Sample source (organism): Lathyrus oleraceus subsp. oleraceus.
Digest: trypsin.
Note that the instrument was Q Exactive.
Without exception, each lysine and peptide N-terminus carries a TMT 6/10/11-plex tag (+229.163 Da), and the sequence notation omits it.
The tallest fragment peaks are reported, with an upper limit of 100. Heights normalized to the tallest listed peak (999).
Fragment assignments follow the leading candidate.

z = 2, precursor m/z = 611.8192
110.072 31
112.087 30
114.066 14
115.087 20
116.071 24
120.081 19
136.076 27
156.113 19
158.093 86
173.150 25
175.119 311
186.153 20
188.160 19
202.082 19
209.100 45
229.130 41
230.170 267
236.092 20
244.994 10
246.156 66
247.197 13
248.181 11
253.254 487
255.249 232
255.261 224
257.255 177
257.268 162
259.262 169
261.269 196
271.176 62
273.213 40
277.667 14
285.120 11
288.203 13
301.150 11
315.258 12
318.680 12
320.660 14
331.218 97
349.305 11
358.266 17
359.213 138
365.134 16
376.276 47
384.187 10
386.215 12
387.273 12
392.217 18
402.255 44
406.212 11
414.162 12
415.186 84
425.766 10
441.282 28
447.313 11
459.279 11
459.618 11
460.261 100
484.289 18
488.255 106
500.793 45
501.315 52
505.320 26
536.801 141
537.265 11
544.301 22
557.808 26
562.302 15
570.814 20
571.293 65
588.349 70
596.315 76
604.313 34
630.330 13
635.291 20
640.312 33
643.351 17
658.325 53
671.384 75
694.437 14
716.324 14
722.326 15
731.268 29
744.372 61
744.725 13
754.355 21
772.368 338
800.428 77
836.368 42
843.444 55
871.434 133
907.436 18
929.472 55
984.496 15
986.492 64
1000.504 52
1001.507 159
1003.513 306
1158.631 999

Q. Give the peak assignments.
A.
m/z 175.119: y1
m/z 288.203: y2
m/z 387.273: y3
m/z 501.315: y4
m/z 588.349: y5
m/z 359.213: b1
m/z 488.255: b2
m/z 635.291: b3
m/z 722.326: b4
m/z 836.368: b5
m/z 158.093: y1-NH3
m/z 271.176: y2-NH3
m/z 484.289: y4-NH3
m/z 671.384: y6-CH4SO
m/z 800.428: y7-CH4SO
m/z 571.293: b3-CH4SO
m/z 658.325: b4-CH4SO
m/z 772.368: b5-CH4SO
m/z 871.434: b6-CH4SO
m/z 331.218: a1
m/z 460.261: a2
m/z 112.087: imm R-NH3
m/z 230.170: whole tag

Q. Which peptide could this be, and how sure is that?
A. EEM[+15.9949]SNVLR [confident, 99%]